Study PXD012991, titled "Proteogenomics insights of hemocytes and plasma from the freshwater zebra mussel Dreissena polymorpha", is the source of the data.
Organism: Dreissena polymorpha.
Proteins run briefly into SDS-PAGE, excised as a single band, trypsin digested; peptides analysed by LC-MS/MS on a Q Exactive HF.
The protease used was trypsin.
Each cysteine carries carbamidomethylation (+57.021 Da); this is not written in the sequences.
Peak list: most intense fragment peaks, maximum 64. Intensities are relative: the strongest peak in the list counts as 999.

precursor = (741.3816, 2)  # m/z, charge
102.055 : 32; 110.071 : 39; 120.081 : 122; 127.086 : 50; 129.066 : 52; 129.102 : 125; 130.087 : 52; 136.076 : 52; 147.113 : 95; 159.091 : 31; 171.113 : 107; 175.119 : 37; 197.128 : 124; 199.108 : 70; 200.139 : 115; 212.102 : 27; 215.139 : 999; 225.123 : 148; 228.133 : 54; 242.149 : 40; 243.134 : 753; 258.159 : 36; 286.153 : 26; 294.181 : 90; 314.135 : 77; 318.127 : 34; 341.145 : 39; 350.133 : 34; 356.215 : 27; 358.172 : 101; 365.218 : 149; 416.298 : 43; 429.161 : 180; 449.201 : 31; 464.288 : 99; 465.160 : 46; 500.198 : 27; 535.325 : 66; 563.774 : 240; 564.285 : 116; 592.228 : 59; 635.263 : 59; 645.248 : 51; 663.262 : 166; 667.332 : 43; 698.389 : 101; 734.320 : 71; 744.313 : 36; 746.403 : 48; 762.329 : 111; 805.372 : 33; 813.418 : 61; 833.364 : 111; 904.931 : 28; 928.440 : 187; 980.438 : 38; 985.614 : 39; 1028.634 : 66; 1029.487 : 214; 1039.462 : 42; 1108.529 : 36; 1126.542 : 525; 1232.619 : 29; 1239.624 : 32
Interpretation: EIIPTDDYAVAFK [99%]
Calculated monoisotopic mass: 1480.7450 Da
Precursor error: +2.5 ppm
Intensity explained: 74%
Bond coverage: 11 of 12
Protein match: Malate dehydrogenase (DPMN_087807, A0A9D4KTC6)
Measured neutral mass: 1480.749 Da
Residues whose order the peaks leave open: E1-I2
Matched peaks:
- 147.113: y1
- 294.181: y2
- 365.218: y3
- 464.288: y4
- 535.325: y5
- 698.389: y6
- 813.418: y7
- 928.440: y8
- 1029.487: y9
- 1126.542: y10
- 563.774: y10++
- 1239.624: y11
- 243.134: b2
- 356.215: b3
- 129.102: y1-H2O
- 130.087: y1-NH3
- 1108.529: y10-H2O
- 225.123: b2-H2O
- 102.055: a1
- 215.139: a2
- 171.113: int AV
- 199.108: int PT
- 242.149: int AVA
- 314.135: int PTD
- 350.133: int DYA
- 429.161: int PTDD
- 449.201: int DYAV
- 465.160: int DDYA
- 592.228: int PTDDY
- 663.262: int PTDDYA
- 120.081: imm F
- 136.076: imm Y